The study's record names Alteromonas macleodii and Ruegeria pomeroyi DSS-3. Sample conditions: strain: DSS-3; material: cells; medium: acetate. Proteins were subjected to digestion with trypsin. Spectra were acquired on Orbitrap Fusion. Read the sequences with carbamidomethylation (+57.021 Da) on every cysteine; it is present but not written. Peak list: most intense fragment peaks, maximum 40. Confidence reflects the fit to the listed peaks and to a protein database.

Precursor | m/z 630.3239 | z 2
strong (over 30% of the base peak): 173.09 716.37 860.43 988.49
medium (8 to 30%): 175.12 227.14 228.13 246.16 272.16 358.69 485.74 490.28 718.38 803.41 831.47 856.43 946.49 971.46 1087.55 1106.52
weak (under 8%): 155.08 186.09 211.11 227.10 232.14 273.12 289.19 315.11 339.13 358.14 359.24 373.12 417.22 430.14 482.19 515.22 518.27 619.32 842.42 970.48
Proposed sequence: TAVQGSPEMLAR (confidence 99%)
Formula: C52H90N16O18S
Monoisotopic mass: 1258.6340 Da
Mass error: -0.6 ppm
Share of listed intensity explained: 78%
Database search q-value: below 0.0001
Source protein: Phenylacetic acid degradation protein PaaZ (paaZ, Q5LVG7)
Location: 501-512
Residues whose order the peaks leave open: T1-A2
Annotated peaks: {"860.43": "y8", "173.09": "b2", "716.37": "y6", "988.49": "y9", "971.46": "y9-NH3", "228.13": "int(VQ)", "803.41": "y7", "485.74": "y9-H2O^2", "175.12": "y1", "490.28": "y4", "272.16": "b3", "1087.55": "y10", "358.69": "y6^2", "246.16": "y2", "970.48": "y9-H2O", "155.08": "b2-H2O", "359.24": "y3", "227.10": "int(PE)", "186.09": "int(QG)", "842.42": "y8-H2O", "358.14": "int(PEM)", "619.32": "y5", "273.12": "int(QGS)"}
Probably mixed in: GPCDLSLTNQR, 2+, precursor 630.80. Ions: b3 315.11, y3 417.22, b4 430.14, y4 518.27, y6 718.38, y7 831.47, y8 946.49, y9 1106.52